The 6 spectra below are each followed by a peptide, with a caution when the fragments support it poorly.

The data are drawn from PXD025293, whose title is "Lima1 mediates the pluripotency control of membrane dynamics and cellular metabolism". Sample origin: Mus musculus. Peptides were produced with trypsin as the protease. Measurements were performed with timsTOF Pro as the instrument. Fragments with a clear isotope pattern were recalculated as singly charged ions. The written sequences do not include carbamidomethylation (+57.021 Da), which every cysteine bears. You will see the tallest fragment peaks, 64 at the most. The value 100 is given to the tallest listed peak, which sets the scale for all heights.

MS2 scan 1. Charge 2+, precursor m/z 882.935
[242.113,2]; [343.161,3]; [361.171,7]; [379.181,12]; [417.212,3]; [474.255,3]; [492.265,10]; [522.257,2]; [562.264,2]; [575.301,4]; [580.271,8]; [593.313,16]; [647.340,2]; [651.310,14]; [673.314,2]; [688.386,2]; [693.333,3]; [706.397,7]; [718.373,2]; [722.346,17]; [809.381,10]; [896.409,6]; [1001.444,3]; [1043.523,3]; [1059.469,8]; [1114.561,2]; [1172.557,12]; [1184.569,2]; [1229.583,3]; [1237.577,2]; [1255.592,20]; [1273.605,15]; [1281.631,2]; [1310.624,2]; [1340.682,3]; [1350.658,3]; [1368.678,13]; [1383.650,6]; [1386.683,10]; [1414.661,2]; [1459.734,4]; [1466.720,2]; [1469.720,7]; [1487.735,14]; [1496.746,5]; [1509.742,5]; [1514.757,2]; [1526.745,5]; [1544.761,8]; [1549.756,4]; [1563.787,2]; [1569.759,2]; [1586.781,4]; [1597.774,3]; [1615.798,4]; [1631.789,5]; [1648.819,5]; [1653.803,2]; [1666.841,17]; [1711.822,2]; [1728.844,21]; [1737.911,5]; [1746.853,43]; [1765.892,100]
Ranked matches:
  M(+15.99)LFVFATSATSTLGM(+15.99)R (confidence 0.60)
  anything else (confidence 0.40)
Identified fragments:
379.181 y3
492.265 y4
593.313 y5
1172.557 b11
1273.605 b12
1386.683 b13
575.301 y5-H2O
1487.735 y14-NH3
1255.592 b12-H2O
1368.678 b13-H2O
361.171 internal TSAT

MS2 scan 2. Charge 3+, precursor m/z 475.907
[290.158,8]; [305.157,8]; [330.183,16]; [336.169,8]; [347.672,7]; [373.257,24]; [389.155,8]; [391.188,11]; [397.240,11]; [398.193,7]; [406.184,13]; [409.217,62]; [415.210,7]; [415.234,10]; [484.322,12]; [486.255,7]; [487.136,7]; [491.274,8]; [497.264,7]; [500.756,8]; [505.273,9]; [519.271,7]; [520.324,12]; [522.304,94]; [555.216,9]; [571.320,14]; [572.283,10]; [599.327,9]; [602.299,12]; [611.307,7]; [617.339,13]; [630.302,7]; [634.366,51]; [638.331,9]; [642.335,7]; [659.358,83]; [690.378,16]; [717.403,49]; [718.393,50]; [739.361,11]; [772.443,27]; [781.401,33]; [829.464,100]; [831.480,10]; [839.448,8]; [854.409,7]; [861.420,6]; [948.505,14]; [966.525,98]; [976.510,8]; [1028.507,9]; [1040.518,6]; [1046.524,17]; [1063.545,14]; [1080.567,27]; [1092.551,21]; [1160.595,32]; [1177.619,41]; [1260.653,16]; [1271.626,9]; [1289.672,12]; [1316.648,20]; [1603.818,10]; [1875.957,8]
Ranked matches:
  M(+15.99)TPNHGLHLSFR (confidence 0.99)
Identified fragments:
409.217 y3
522.304 y4
659.358 y5
330.183 y5++
772.443 y6
829.464 y7
415.234 y7++
966.525 y8
1080.567 y9
1177.619 y10
305.157 y2-NH3
505.273 y4-NH3
642.335 y5-NH3
948.505 y8-H2O
1063.545 y9-NH3
1160.595 y10-NH3
1260.653 y11-H2O
1040.518 b10-CH4SO
406.184 internal PNHG

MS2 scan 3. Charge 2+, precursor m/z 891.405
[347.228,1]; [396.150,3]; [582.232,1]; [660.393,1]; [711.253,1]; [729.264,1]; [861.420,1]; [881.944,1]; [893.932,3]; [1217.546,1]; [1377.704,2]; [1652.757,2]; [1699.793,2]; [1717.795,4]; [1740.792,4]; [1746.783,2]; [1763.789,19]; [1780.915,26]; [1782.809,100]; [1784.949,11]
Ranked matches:
  EHEWM(+15.99)YTEALESLK (confidence 0.90)
Identified fragments:
347.228 y3
660.393 y6
1652.757 y13
396.150 b3
582.232 b4
729.264 b5
711.253 b5-H2O

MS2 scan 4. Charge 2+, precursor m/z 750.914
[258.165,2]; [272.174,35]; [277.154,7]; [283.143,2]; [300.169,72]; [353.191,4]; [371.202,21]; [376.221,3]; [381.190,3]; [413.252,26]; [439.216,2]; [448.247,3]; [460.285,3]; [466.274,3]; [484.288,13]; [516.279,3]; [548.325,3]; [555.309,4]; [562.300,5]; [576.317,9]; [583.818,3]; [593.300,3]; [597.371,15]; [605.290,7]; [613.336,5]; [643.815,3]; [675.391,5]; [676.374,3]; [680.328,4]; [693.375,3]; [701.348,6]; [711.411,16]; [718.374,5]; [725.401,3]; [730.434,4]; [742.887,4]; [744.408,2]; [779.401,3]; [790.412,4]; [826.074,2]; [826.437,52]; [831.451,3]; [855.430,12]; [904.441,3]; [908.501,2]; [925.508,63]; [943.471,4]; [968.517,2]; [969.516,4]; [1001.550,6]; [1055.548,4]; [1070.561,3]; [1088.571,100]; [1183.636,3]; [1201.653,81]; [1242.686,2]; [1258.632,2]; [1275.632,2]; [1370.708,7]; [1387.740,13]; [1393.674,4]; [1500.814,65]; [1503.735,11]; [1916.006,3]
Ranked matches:
  LWIYVDNILHSK (confidence 0.99)
Identified fragments:
371.202 y3
484.288 y4
597.371 y5
711.411 y6
826.437 y7
925.508 y8
1088.571 y9
1201.653 y10
1387.740 y11
300.169 b2
413.252 b3
576.317 b4
675.391 b5
790.412 b6
904.441 b7
353.191 y3-H2O
466.274 y4-H2O
1070.561 y9-H2O
1183.636 y10-H2O
1370.708 y11-NH3
272.174 a2
548.325 a4
1500.814 prec
277.154 internal IY
376.221 internal IYV
562.300 internal WIYV

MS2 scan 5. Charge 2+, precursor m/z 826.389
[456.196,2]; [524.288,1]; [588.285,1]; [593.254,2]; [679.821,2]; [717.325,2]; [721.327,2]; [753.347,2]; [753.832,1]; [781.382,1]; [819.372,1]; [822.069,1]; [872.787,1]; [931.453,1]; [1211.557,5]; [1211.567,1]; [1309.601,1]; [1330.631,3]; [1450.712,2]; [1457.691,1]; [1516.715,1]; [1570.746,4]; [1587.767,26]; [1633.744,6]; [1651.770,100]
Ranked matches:
  HGFNHQTLEFFM(+15.99)K (confidence 0.90)
Identified fragments:
588.285 y4
717.325 y5
931.453 y7
1457.691 y11
456.196 b4
593.254 b5
721.327 b6
1211.557 b10
679.821 b11++
753.347 b12++
524.288 y4-CH4SO
1450.712 y12-CH4SO
1651.770 prec

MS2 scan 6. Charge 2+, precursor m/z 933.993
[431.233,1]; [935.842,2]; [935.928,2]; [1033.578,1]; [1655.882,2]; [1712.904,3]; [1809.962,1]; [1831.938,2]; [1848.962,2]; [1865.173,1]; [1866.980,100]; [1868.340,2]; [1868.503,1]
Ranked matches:
  GPGPGGPNTVYLQVVAAGGR (confidence 0.90)
Identified fragments:
431.233 y5
1033.578 y10
1655.882 y17
1712.904 y18
1809.962 y19
1866.980 prec